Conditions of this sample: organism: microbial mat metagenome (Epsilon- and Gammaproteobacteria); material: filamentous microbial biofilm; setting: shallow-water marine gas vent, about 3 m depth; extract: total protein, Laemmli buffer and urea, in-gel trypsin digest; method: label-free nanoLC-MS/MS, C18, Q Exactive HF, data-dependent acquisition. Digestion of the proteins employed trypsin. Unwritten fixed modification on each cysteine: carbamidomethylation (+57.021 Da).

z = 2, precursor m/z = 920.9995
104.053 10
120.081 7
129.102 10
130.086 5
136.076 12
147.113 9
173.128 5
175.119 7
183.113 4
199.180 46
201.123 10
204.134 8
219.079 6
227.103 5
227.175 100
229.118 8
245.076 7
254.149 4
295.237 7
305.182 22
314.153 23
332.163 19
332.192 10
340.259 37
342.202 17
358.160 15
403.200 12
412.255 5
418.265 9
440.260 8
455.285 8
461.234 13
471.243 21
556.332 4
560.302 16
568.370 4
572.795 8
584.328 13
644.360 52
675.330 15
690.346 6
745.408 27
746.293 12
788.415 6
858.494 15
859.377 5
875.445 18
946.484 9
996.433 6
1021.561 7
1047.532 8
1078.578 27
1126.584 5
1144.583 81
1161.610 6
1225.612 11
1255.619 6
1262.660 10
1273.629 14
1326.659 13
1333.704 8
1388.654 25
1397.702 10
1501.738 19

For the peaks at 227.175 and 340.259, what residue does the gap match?
The gap amounts to 113.084; the matching residue is leucine or isoleucine (L/I) at residue mass 113.084.

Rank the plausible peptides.
* ILILDEPTASIDVEGQK: very high

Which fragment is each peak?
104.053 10 unknown
120.081 7 unknown
129.102 10 y1-H2O
130.086 5 y1-NH3
136.076 12 unknown
147.113 9 y1
173.128 5 internal SI-CO
175.119 7 unknown
183.113 4 internal SI-H2O
199.180 46 a2
201.123 10 internal SI
204.134 8 unknown
219.079 6 unknown
227.103 5 internal EP
227.175 100 b2
229.118 8 internal LD
245.076 7 internal DE
254.149 4 unknown
295.237 7 unknown
305.182 22 unknown
314.153 23 unknown
332.163 19 unknown
332.192 10 y3
340.259 37 b3
342.202 17 internal ILD
358.160 15 internal LDE
403.200 12 unknown
412.255 5 unknown
418.265 9 unknown
440.260 8 unknown
455.285 8 internal LILD
461.234 13 y4
471.243 21 internal ILDE
556.332 4 unknown
560.302 16 y5
568.370 4 b5
572.795 8 y11^2
584.328 13 unknown
644.360 52 unknown
675.330 15 y6
690.346 6 unknown
745.408 27 unknown
746.293 12 unknown
788.415 6 y7
858.494 15 unknown
859.377 5 unknown
875.445 18 y8
946.484 9 y9
996.433 6 unknown
1021.561 7 unknown
1047.532 8 y10
1078.578 27 unknown
1126.584 5 unknown
1144.583 81 y11
1161.610 6 unknown
1225.612 11 unknown
1255.619 6 y12-H2O
1262.660 10 unknown
1273.629 14 y12
1326.659 13 unknown
1333.704 8 unknown
1388.654 25 y13
1397.702 10 unknown
1501.738 19 y14

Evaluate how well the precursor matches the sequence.
Theoretical m/z 920.9988; mass error +0.8 ppm.

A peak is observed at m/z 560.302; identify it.
m/z 560.302 is y5: the last 5 residues (VEGQK), charge 1+.

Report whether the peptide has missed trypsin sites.
No, none.

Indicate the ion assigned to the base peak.
Peak m/z 227.175 -> b2: the first 2 residues (IL), charge 1+.